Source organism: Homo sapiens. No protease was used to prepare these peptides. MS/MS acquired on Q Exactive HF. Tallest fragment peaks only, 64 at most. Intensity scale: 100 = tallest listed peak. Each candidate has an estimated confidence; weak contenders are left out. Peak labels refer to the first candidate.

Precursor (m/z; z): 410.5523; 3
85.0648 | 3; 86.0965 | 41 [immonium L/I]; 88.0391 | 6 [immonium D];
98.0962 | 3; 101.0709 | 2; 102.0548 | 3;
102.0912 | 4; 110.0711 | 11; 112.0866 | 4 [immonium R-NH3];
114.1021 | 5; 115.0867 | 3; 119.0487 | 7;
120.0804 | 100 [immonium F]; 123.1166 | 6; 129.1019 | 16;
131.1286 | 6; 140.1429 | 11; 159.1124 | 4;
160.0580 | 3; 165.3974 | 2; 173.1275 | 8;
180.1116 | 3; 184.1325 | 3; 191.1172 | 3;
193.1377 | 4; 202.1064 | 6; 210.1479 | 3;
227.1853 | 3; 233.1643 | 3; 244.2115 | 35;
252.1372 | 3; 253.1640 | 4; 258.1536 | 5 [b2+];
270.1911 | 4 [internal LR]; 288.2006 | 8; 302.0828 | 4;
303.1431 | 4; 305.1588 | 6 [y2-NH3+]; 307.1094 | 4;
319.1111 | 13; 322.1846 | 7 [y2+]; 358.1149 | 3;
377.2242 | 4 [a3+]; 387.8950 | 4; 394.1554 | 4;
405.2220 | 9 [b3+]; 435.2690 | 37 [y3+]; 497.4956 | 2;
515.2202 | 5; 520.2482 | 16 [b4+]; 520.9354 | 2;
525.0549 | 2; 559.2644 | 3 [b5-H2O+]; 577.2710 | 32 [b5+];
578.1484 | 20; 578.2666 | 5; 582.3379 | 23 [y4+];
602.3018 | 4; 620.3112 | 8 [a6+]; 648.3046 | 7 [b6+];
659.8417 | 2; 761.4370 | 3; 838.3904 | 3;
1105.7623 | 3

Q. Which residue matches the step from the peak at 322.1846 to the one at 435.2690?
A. The spacing comes out at 113.0844. That corresponds to leucine or isoleucine (L/I), residue mass 113.0841.

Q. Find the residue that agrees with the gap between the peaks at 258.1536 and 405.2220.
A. That is a gap of 147.0684, so it matches phenylalanine (F) (residue mass 147.0684).

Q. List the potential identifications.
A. RTFDGAFLRF
Assignment confidence: very high

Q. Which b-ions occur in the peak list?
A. b2, b3, b4, b5 and b6.

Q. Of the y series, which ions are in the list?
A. y2, y3 and y4.

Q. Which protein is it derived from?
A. Alpha-tectorin (TECTA, O75443), residues 1496 to 1505.

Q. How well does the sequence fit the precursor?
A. The error is -0.2 ppm, given a calculated m/z of 410.5524.